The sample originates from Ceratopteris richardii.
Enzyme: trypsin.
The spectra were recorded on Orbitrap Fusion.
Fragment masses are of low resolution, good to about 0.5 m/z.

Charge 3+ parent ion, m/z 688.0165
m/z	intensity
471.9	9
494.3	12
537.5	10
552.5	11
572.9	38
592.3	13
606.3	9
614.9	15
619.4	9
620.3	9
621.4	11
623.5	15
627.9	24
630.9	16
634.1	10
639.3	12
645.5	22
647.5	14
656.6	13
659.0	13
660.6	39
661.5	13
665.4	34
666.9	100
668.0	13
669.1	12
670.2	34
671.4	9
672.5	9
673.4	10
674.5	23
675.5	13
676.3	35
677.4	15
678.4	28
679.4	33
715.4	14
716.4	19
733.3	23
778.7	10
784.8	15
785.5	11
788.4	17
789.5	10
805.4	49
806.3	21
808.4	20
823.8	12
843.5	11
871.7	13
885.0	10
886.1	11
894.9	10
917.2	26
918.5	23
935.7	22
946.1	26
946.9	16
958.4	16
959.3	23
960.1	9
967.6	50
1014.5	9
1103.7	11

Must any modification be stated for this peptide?
Yes, namely oxidation on M3.

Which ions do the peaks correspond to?
674.5: y(5); 805.4: y(6); 918.5: y(7); 1103.7: y(9); 552.5: y(9)^2; 665.4: y(11)^2; 843.5: y(14)^2; 917.2: y(15)^2; 967.6: y(16)^2; 619.4: b(5); 733.3: b(6); 537.5: b(9)^2; 572.9: b(10)^2; 823.8: b(14)^2; 715.4: b(6)-H2O; 716.4: b(6)-NH3; 675.5: y(5) isotope; 806.3: y(6) isotope

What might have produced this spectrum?
KTM(ox)EINPENAIMEELRK (0.99)

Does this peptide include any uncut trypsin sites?
The missed-cleavage count is 2, with no cut after K1 and R16.